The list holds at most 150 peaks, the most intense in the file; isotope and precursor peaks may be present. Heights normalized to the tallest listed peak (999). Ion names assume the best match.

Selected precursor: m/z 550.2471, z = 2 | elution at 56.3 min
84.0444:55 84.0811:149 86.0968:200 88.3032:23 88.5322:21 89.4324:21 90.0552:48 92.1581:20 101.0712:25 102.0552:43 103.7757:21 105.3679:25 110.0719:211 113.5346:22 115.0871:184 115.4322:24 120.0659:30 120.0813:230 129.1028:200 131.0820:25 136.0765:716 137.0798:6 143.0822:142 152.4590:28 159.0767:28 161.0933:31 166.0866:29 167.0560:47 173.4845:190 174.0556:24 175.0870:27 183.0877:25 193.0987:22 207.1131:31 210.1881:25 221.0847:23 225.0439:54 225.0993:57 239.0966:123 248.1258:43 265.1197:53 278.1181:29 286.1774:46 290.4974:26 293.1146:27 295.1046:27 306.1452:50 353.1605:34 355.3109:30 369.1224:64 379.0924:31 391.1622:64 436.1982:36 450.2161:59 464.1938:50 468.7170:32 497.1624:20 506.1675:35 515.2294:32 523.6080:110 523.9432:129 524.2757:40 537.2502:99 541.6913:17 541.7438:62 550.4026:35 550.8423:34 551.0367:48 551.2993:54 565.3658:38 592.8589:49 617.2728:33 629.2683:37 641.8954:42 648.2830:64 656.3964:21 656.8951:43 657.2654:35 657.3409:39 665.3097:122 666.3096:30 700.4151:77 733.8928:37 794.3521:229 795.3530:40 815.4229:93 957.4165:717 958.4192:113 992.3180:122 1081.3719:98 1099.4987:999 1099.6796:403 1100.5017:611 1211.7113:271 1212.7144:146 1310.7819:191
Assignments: 166.0866: y1 +F, 450.2161: y3 +HF, 537.2502: y4 +S, 665.3097: y5 +Q, 794.3521: y6 +E, 957.4165: y7 +Y, 143.0822: b2 +AA, 306.1452: b3 +Y, 648.2830: y5-NH3, 115.0871: a2, 1099.4987: precursor, 353.1605: int QSH, 84.0444: imm(E-H2O), 101.0712: imm(Q), 102.0552: imm(E), 110.0719: imm(H), 120.0813: imm(F), 136.0765: imm(Y), 137.0798: imm(Y) 13C, 666.3096: y5 13C, 795.3530: y6 13C, 958.4192: y7 13C, 1100.5017: precursor 13C
Interpretation: AAYEQSHFF
Assignment confidence: confident, 99%
Modifications: none
Elemental formula: C52H66N12O15
Error: +2.4 ppm
Cleavages seen: 6 of 8
From protein: Ligand-dependent nuclear receptor-interacting factor 1 (LRIF1, Q5T3J3)
Species: Homo sapiens
Residues whose order the peaks leave open: H7-F8

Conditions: The sample was prepared from Homo sapiens. Sample details: run type: fraction series; strain: SK-N-MC expressing HLA-A*02:01; material: cells; health: Ewing sarcoma; treatment: untreated; extract: HLA class I peptides (bb7.2 immunoprecipitation); fraction: 1. Was there a digestion step? No, the peptides were measured without protease treatment. Recorded on Orbitrap Fusion.